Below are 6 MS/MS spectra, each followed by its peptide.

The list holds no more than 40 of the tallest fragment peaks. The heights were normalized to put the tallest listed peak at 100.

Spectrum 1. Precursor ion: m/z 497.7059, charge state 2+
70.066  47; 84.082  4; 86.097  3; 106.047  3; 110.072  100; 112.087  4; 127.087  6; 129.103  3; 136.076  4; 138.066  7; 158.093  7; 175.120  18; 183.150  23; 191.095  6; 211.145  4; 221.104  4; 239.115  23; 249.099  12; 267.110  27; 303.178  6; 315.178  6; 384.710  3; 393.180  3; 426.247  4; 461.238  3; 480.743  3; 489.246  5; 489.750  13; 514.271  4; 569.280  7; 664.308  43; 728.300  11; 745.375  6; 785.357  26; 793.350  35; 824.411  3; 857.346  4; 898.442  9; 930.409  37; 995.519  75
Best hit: HEGYEGM[Oxidation]R (high, 90%)
Matched intensity: 48%
Bonds covered: 3 of 7
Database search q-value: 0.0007
Peak labels:
110.072 immonium H
664.308 y6-CH4SO
793.350 y7-CH4SO
267.110 b2
239.115 a2
175.120 y1
249.099 b2-H2O
728.300 y6
158.093 y1-NH3
315.178 y3-CH4SO
857.346 y7
112.087 immonium R-NH3
136.076 immonium Y

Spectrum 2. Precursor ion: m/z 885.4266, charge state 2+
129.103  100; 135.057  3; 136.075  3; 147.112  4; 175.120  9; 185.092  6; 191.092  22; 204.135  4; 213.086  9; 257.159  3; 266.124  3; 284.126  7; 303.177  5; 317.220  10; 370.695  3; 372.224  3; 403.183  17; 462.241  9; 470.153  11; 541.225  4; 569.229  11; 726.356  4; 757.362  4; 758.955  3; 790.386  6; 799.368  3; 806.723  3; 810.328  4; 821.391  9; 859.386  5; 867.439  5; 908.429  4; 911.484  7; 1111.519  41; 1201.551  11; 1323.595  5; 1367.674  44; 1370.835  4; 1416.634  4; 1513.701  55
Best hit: GAKPSQGERPPFDPDAT (high, 90%)
Matched intensity: 37%
Bonds covered: 7 of 16
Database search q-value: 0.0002
Peak labels:
1513.701 y14
1367.674 b13
403.183 y4
1201.551 y11
821.391 y15++
284.126 int. PDA
911.484 b9
790.386 b15++
859.386 y8
1416.634 y13
757.362 y14++
257.159 b3

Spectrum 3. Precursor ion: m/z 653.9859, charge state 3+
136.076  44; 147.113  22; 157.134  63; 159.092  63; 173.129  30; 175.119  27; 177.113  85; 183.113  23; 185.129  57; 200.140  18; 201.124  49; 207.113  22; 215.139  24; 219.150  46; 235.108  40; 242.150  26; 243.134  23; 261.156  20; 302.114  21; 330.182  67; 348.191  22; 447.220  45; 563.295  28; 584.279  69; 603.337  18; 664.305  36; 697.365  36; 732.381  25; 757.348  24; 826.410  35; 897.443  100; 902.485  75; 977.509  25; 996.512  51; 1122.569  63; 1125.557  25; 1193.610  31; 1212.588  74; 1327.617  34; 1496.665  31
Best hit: ISFVWDSEVAEIHGENK (very high, 99%)
Matched intensity: 61%
Bonds covered: 14 of 16
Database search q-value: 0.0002
Peak labels:
897.443 y8
1212.588 y11
584.279 y5
330.182 b3-H2O
159.092 immonium W
996.512 y9
201.124 b2
447.220 y4
235.108 int. SF
664.305 y12++
697.365 y6
826.410 y7
1327.617 y12
1496.665 y13-NH3
173.129 a2
1125.557 y10
757.348 y13++
215.139 int. EI-CO
243.134 int. EI
183.113 b2-H2O
147.113 y1
348.191 b3
207.113 int. SF-CO
302.114 int. WD
261.156 y2

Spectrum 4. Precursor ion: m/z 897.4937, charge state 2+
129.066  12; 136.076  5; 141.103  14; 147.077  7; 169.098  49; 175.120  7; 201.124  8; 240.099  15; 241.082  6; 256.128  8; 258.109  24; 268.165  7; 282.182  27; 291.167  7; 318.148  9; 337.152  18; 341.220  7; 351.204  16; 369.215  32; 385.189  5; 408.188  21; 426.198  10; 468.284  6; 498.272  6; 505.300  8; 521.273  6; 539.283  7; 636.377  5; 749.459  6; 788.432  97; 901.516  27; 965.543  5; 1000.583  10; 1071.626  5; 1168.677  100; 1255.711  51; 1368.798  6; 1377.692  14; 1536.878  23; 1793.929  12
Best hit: EQPALSPAVLPWTLSGK (very high, 99%)
Matched intensity: 84%
Bonds covered: 10 of 16
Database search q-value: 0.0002
Peak labels:
1168.677 y11
788.432 y7
1255.711 y12
169.098 int. PA
369.215 int. PALS
282.182 int. PAL
901.516 y8
258.109 b2
1536.878 y15
408.188 b4-H2O
337.152 b3-H2O
240.099 b2-H2O
141.103 int. PA-CO
1000.583 y9
426.198 b4
256.128 int. SPA
505.300 y5
201.124 int. LS
291.167 y3
539.283 b5
268.165 int. PAV
498.272 int. LPWT
1368.798 y13
521.273 b5-H2O
241.082 b2-NH3
1071.626 y10
385.189 int. PWT

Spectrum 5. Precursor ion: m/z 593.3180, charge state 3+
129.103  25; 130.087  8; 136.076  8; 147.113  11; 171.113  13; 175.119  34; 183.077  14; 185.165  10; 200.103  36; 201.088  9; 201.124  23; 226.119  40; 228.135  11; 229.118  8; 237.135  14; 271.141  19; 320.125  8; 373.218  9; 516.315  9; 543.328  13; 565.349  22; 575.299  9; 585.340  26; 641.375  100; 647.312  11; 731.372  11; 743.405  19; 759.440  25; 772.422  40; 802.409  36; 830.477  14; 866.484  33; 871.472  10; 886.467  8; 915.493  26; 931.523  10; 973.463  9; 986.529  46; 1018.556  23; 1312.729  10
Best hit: VHIC[Carbamidomethyl]HLSTAGSVEIVR (very high, 99%)
Matched intensity: 17%
Bonds covered: 8 of 15
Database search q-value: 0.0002
Peak labels:
175.119 y1
759.440 y7
1018.556 y10
830.477 y8
237.135 b2
647.312 b5
931.523 y9
516.315 y4

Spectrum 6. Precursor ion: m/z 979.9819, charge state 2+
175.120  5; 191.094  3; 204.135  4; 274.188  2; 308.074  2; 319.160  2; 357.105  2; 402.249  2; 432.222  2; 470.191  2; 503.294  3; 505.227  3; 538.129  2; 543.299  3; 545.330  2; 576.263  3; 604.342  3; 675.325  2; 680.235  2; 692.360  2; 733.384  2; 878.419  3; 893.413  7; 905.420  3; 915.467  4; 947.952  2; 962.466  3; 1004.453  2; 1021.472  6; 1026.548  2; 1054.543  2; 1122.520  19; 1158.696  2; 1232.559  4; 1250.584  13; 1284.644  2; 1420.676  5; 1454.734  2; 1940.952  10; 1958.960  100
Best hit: RGSGGKPEWVTEVAGEDGK (high, 90%)
Matched intensity: 58%
Bonds covered: 7 of 18
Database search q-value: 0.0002
Peak labels:
1958.960 p
893.413 y18-NH3++
204.135 y2
576.263 y6
543.299 b6
905.420 y9
878.419 b17++
505.227 y5
319.160 y3
1054.543 b10
1454.734 b14
1284.644 b12
1026.548 a10
692.360 b13++
675.325 y7

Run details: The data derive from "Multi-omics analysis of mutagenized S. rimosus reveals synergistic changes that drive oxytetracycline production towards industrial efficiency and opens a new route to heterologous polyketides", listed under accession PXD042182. Organism(s): Streptomyces rimosus subsp. rimosus. Proteolysis was carried out with trypsin. Instrument | Q Exactive HF. These are deconvoluted peaks, so an ion of higher charge, the precursor included, can appear at its 1+ m/z.